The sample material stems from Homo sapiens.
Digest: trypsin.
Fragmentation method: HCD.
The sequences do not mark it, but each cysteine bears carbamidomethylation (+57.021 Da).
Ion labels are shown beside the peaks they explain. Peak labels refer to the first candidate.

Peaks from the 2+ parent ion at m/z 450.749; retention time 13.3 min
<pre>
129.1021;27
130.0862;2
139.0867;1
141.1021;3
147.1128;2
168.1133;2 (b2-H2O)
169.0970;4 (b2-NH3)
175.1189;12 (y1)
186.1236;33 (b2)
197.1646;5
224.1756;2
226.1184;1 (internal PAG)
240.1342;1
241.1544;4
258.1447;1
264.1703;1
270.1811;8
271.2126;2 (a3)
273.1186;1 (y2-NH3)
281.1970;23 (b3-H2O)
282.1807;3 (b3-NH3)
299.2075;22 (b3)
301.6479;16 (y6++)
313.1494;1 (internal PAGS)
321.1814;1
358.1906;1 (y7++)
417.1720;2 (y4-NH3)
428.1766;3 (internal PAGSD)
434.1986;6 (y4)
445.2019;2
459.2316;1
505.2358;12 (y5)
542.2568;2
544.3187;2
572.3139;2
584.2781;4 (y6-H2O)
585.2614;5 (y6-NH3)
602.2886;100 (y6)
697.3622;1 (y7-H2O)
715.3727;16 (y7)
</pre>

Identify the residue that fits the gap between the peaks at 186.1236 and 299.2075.
Gap of 113.0839 observed, consistent with residue mass 113.0841 for leucine or isoleucine (L/I).

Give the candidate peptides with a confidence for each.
{"GKLPAGSDR": "99%"}

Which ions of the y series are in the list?
y1, y4, y5, y6 and y7.